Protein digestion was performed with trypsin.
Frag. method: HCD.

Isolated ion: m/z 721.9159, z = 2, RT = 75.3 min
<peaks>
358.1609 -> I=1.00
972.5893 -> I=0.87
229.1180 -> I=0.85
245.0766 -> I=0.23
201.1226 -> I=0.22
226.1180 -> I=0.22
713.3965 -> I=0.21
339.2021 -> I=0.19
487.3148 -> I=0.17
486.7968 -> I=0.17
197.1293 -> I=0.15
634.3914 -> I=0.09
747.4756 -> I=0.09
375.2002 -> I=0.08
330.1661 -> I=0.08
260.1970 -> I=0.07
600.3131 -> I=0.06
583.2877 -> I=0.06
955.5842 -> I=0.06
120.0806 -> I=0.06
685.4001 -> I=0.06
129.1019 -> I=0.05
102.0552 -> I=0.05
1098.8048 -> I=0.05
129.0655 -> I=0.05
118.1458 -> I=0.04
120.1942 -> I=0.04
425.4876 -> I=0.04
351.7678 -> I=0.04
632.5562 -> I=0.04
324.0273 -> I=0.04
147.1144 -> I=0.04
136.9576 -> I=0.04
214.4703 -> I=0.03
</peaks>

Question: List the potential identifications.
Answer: IDEIPQLFNILK, probability 99%

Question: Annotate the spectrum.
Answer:
102.0552 imm E
120.0806 imm F
129.1019 y1-H2O
147.1144 y1
201.1226 a2
226.1180 int. PQ
229.1180 b2
245.0766 int. DE
260.1970 y2
330.1661 a3
339.2021 int. IPQ
358.1609 b3
375.2002 int. LFN
486.7968 y8++
600.3131 int. PQLFN
634.3914 y5
713.3965 prec-NH3++
747.4756 y6
972.5893 y8

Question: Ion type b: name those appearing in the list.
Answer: b2 and b3.